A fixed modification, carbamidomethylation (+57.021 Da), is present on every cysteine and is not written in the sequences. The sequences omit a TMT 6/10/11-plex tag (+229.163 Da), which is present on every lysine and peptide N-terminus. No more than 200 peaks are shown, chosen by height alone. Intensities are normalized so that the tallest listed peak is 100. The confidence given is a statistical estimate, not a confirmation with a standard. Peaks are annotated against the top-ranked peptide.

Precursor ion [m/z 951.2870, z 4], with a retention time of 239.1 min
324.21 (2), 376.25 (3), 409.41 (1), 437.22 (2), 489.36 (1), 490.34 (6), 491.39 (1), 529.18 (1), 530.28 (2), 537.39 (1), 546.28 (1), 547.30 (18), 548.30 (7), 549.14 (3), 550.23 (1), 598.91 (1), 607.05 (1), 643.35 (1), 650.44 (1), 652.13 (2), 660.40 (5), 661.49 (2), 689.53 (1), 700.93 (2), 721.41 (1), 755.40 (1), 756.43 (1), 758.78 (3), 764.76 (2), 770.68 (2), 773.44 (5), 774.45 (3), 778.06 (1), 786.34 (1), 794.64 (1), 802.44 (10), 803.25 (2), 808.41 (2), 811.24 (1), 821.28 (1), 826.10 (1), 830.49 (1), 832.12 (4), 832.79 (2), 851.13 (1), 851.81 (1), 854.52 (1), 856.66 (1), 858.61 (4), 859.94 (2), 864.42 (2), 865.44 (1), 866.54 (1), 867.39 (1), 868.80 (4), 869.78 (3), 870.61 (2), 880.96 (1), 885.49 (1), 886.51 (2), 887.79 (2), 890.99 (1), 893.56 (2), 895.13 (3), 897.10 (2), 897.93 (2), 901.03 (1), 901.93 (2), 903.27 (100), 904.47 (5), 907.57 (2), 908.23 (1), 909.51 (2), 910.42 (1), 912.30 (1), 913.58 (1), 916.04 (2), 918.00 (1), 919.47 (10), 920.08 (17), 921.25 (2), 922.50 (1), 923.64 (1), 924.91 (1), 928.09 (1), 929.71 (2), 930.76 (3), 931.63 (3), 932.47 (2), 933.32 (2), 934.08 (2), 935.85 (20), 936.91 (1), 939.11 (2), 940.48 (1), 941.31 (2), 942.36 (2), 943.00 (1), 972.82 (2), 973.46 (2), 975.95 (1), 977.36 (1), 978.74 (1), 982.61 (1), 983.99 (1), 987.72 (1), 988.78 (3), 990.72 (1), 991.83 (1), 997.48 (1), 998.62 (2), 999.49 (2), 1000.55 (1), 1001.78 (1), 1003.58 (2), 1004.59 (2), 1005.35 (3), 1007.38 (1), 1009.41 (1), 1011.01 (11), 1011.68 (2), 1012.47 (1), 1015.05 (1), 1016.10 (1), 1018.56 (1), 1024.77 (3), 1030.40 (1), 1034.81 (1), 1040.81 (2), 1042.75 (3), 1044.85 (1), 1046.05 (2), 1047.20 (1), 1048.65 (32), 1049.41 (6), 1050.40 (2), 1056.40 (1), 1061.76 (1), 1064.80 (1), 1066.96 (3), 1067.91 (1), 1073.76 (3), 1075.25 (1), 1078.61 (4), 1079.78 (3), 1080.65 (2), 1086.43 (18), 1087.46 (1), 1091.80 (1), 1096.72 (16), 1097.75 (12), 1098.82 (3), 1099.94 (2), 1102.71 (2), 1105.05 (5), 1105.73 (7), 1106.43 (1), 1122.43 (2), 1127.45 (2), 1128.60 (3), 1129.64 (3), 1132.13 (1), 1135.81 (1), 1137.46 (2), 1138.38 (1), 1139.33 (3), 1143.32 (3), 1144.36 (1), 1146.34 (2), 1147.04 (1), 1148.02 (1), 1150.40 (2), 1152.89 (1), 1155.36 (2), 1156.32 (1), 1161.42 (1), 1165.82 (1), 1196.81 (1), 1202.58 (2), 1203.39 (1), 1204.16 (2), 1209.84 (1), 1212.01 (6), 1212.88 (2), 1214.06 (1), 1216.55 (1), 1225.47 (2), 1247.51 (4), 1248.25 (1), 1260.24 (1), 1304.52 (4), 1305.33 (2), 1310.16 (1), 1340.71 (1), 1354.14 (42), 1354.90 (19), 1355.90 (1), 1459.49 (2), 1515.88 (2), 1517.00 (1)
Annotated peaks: 376.25 is y1, 490.34 is y2, 547.30 is y3, 660.40 is y4, 773.44 is y5, 886.51 is y6, 1096.72 is y8, 920.08 is y15++, 1515.88 is b9, 802.44 is b10++, 1354.14 is b20++, 530.28 is y3-NH3, 491.39 is y2 13C, 548.30 is y3 13C, 661.49 is y4 13C, 774.45 is y5 13C, 1097.75 is y8 13C, 1517.00 is b9 13C
Match: LLESKEELDSLM(+15.99)TDETIANVPILILGNK, probability 0.99
Molecular formula: C160[13C]12H292N35[15N]3O54S | Calculated monoisotopic mass: 3801.1305 Da | Precursor error: -3.1 ppm | Intensity explained: 23% | Organism: Rattus norvegicus | Order taken from the database: L1-D9, L11-T13, D14-V20, P21-I22

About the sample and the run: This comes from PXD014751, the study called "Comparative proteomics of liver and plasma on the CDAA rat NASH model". Sample from Rattus norvegicus. Experimental condition: strain: Han Wistar (RjHan:WI); time: 12 weeks on diet; diet: CDAA and CSAA animals mixed in one TMT plex. Digested with trypsin. Instrument: Orbitrap Fusion Lumos; fragmentation: CID. Fragment m/z values are accurate only to about 0.5.